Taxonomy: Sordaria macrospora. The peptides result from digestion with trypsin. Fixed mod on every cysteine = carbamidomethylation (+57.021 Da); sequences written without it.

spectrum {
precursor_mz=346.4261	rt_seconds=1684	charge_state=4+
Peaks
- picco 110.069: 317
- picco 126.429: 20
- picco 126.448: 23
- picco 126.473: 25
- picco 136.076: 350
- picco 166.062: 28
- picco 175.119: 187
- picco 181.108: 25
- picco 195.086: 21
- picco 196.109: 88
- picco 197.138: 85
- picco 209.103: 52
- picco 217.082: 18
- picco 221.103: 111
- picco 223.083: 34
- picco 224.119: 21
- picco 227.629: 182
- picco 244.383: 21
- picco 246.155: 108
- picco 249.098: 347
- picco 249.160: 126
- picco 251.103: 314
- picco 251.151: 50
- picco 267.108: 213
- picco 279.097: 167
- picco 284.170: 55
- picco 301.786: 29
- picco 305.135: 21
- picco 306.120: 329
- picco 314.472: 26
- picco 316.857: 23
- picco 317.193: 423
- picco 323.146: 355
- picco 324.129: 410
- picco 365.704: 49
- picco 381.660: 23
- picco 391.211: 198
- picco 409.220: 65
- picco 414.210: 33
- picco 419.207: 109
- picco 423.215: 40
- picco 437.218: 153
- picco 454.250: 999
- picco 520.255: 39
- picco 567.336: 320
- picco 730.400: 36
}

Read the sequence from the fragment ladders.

The 4+ precursor at m/z 346.4261 corresponds to a neutral mass of 1381.675 Da.

Take water plus a proton (19.018) as the start and read the y series from the C-terminus:
y1 175.119: +156.101 = R
y2 246.155: +71.036 = A
y3 317.193: +71.038 = A
y4 454.250: +137.057 = H
y5 567.336: +113.086 = L/I
y6 730.400: +163.064 = Y
Remaining mass between the last y ion and MH+: 652.28 = unidentified residues

Reading from the N-terminal end, the b series starts at a proton (1.007):
b2 267.108: +266.101 = a gap (could be E + H, in either order)
b3 324.129: +57.021 = G
b4 437.218: +113.089 = L/I

Between the cleavages of b 437.218 and y 730.400, by the precursor mass: 216.07 = a gap (could be D + T, or E + S, in either order)

Reading, N- to C-terminus: {266.101}GL{216.07}YLHAAR (unresolved stretches are given as masses). Read L as L or I.

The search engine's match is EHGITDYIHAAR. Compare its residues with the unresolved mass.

- EH: calculated 266.102, observed 266.101
- TD: calculated 216.075, observed 216.07
Calculated mass 1381.674 Da; observed 1381.675 Da.

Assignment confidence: very strong, 99%
Peak assignments:
* 110.07 = imm H
* 136.08 = imm Y
* 175.12 = y1
* 181.11 = int HA-CO
* 195.09 = int HG
* 209.10 = int HA
* 217.08 = int TD
* 227.63 = y4++
* 246.16 = y2
* 249.10 = b2-H2O
* 251.10 = int DY-CO
* 251.15 = int IH
* 267.11 = b2
* 279.10 = int DY
* 284.17 = y5++
* 306.12 = b3-H2O
* 317.19 = y3
* 324.13 = b3
* 365.70 = y6++
* 409.22 = a4
* 414.21 = y7-H2O++
* 419.21 = b4-H2O
* 423.22 = y7++
* 437.22 = b4
* 454.25 = y4
* 520.26 = b5-H2O
* 567.34 = y5
* 730.40 = y6